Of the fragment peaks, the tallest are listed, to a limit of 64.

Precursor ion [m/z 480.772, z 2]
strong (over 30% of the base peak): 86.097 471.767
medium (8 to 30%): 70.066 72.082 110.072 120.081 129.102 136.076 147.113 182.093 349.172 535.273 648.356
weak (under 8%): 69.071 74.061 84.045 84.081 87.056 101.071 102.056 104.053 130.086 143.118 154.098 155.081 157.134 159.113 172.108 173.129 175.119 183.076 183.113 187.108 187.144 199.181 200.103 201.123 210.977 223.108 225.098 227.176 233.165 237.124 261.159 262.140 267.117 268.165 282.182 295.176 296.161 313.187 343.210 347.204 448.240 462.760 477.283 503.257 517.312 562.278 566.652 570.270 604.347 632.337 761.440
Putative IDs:
1. QALLSVSDK: high, 99%
Modified residues: none; Elemental formula: C41H73N11O15; Theoretical neutral mass: 959.5288 Da; Share of listed intensity explained: 75%; Observed mass: 959.529 Da; Order taken from the database: Q1-A2
Peak annotations: 72.082 -> V immonium; 84.045 -> Q-NH3 immonium; 84.081 -> K-NH3 immonium; 86.097 -> L/I immonium; 101.071 -> a1; 129.102 -> y1-H2O; 130.086 -> y1-NH3; 147.113 -> y1; 159.113 -> SV-CO internal; 172.108 -> a2; 173.129 -> LS-CO internal; 182.093 -> b2-H2O; 183.076 -> b2-NH3; 183.113 -> LS-H2O internal; 187.108 -> SV internal; 199.181 -> LL-CO internal; 200.103 -> b2; 201.123 -> LS internal; 227.176 -> LL internal; 262.140 -> y2; 295.176 -> b3-H2O; 296.161 -> b3-NH3; 313.187 -> b3; 349.172 -> y3; 448.240 -> y4; 471.767 -> parent-H2O++; 535.273 -> y5; 648.356 -> y6; 761.440 -> y7

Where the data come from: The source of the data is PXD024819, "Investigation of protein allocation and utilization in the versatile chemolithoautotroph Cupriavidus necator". This sample is of Cupriavidus necator H16 origin. Sample details: strain: H16 (DSM 428); genome: GCA_000009285.2; material: whole cells; setting: chemostat steady state; medium: minimal medium, ammonium limitation (fructose carbon source); dilution rate: 0.20 per hour. The protease used was trypsin. Spectra were recorded on Q Exactive HF using HCD fragmentation.